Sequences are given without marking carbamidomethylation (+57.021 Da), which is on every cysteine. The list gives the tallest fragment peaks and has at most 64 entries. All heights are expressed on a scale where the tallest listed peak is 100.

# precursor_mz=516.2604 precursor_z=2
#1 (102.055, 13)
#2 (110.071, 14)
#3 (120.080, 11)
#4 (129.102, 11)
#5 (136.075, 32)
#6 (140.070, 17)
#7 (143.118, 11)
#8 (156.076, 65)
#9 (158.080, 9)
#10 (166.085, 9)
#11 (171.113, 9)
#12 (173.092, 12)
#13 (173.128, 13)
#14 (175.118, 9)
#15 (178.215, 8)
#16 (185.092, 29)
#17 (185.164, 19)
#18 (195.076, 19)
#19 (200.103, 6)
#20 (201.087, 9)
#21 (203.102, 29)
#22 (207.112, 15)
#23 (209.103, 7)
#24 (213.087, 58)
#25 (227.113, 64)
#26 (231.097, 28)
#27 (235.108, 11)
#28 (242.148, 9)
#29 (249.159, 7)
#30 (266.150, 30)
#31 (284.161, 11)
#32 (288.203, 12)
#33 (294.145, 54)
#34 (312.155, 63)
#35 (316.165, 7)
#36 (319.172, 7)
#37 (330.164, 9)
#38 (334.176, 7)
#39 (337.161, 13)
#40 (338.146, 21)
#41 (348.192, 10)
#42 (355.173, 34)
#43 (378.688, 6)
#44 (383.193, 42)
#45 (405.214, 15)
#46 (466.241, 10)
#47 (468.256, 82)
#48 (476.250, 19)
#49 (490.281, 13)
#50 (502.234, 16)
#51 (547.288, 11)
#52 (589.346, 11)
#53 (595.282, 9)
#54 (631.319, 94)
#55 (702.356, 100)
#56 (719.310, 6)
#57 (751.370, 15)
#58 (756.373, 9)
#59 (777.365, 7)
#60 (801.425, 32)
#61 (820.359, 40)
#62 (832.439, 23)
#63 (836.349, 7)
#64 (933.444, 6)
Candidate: ETVAYLQAH, firm
Modified residues: none | Formula: C46H70N12O15 | Monoisotopic mass: 1030.5084 Da | Precursor error: -2.0 ppm | Share of listed intensity explained: 65% | Cleavages seen: 7 of 8 | Protein match: Rho GTPase-activating protein 1 (ARHGAP1, Q07960) | Organism: Homo sapiens | Precursor neutral mass: 1030.506 Da
Fragment matches:
#1 (102.055, 13) (a1)
#2 (110.071, 14) (imm. H)
#3 (120.080, 11) (?)
#4 (129.102, 11) (?)
#5 (136.075, 32) (imm. Y)
#6 (140.070, 17) (?)
#7 (143.118, 11) (internal VA-CO)
#8 (156.076, 65) (y1)
#9 (158.080, 9) (?)
#10 (166.085, 9) (?)
#11 (171.113, 9) (internal VA)
#12 (173.092, 12) (?)
#13 (173.128, 13) (?)
#14 (175.118, 9) (?)
#15 (178.215, 8) (?)
#16 (185.092, 29) (?)
#17 (185.164, 19) (?)
#18 (195.076, 19) (?)
#19 (200.103, 6) (internal QA)
#20 (201.087, 9) (?)
#21 (203.102, 29) (a2)
#22 (207.112, 15) (internal AY-CO)
#23 (209.103, 7) (y2-H2O)
#24 (213.087, 58) (b2-H2O)
#25 (227.113, 64) (y2)
#26 (231.097, 28) (b2)
#27 (235.108, 11) (internal AY)
#28 (242.148, 9) (internal LQ)
#29 (249.159, 7) (?)
#30 (266.150, 30) (?)
#31 (284.161, 11) (?)
#32 (288.203, 12) (?)
#33 (294.145, 54) (?)
#34 (312.155, 63) (b3-H2O)
#35 (316.165, 7) (y5^2)
#36 (319.172, 7) (?)
#37 (330.164, 9) (b3)
#38 (334.176, 7) (internal VAY)
#39 (337.161, 13) (y3-H2O)
#40 (338.146, 21) (y3-NH3)
#41 (348.192, 10) (internal AYL)
#42 (355.173, 34) (y3)
#43 (378.688, 6) (?)
#44 (383.193, 42) (b4-H2O)
#45 (405.214, 15) (internal YLQ)
#46 (466.241, 10) (?)
#47 (468.256, 82) (y4)
#48 (476.250, 19) (internal AYLQ)
#49 (490.281, 13) (?)
#50 (502.234, 16) (?)
#51 (547.288, 11) (?)
#52 (589.346, 11) (?)
#53 (595.282, 9) (?)
#54 (631.319, 94) (y5)
#55 (702.356, 100) (y6)
#56 (719.310, 6) (?)
#57 (751.370, 15) (?)
#58 (756.373, 9) (?)
#59 (777.365, 7) (?)
#60 (801.425, 32) (y7)
#61 (820.359, 40) (?)
#62 (832.439, 23) (?)
#63 (836.349, 7) (?)
#64 (933.444, 6) (?)

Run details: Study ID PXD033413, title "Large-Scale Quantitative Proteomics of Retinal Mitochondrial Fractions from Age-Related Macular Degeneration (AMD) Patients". The biological source of the sample is Homo sapiens. Experimental condition: material: retinal pigment epithelium, organelle-enriched fraction; clinical group: no AMD (Minnesota Grading System stage 1). For digestion, trypsin was used. Acquired on Orbitrap Fusion Lumos.